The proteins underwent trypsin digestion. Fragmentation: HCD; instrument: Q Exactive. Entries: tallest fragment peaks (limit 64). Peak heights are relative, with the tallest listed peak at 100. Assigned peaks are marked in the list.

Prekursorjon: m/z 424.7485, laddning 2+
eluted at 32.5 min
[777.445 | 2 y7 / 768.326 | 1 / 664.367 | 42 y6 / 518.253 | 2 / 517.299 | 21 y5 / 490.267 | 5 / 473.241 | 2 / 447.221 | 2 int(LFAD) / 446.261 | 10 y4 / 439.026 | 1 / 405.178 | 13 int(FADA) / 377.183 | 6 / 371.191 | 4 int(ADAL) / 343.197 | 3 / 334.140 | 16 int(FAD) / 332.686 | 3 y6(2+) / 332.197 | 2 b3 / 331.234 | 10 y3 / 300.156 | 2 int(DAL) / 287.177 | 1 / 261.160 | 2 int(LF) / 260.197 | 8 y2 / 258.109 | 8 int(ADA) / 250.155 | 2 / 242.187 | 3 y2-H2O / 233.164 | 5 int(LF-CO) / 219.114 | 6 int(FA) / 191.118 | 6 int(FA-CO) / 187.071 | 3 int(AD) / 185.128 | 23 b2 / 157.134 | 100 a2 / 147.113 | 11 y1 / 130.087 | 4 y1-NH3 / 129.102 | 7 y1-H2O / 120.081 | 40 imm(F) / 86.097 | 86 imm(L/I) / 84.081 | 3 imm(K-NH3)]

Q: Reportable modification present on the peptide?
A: No modifications to list.

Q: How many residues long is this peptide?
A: Its length is 8 residues.

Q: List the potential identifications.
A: ALFADALK (99%)

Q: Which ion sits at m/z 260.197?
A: Ion y2 is the peak at m/z 260.197: the last 2 residues (LK), charge 1+.

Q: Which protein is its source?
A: Phosphoglycerate kinase (pgk, B0MGD2, Anaerostipes caccae), residues 305 to 312.